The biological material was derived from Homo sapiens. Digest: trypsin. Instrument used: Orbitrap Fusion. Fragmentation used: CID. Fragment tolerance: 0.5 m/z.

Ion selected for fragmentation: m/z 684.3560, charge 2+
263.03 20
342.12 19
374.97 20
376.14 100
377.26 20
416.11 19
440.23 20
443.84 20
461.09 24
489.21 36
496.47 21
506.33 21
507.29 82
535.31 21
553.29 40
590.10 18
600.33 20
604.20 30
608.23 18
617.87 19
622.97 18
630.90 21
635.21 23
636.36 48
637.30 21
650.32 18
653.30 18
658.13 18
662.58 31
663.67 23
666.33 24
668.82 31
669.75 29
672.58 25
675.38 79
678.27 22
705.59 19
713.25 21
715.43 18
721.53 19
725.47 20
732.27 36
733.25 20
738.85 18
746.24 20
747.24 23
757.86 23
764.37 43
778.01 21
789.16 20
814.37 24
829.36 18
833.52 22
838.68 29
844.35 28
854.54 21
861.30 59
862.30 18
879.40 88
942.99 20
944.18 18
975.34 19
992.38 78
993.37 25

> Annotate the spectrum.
{"263.03": "b2", "376.14": "b3 or y1", "440.23": "y5++", "489.21": "b4 or y2-H2O", "507.29": "y2", "553.29": "y7++", "604.20": "b5", "636.36": "y3", "637.30": "y3 isotope", "675.38": "prec-H2O++", "732.27": "b6", "733.25": "b6 isotope", "764.37": "y4", "844.35": "b7-NH3", "861.30": "b7", "862.30": "b7 isotope", "879.40": "y5", "975.34": "b8-NH3", "992.38": "y6 or b8"}

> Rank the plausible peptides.
FDILDQEMK(tmt) [confident]

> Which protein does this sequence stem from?
Spectrin beta chain, erythrocytic (SPTB, P11277), residues 890 to 898.